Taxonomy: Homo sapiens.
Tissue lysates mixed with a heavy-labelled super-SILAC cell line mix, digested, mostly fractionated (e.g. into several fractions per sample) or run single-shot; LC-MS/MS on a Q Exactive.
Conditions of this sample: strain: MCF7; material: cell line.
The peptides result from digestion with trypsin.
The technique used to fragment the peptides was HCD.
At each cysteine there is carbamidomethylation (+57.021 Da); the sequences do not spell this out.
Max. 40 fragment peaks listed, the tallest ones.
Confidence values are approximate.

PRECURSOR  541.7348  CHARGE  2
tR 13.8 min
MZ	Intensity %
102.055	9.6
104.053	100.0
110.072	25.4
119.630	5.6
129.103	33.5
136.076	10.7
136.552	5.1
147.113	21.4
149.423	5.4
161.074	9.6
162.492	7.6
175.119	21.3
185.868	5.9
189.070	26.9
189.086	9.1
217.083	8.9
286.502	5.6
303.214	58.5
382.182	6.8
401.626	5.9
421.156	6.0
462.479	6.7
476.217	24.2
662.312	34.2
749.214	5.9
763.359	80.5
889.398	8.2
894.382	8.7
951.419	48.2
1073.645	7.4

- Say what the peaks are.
  175.119 is y1, 303.214 is y2, 662.312 is y5, 763.359 is y6, 382.182 is y6(2+), 951.419 is y8, 476.217 is y8(2+), 189.070 is b2, 421.156 is b4, 161.074 is a2, 102.055 is immonium E, 104.053 is immonium M

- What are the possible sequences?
  MGMTEDDKR (0.99)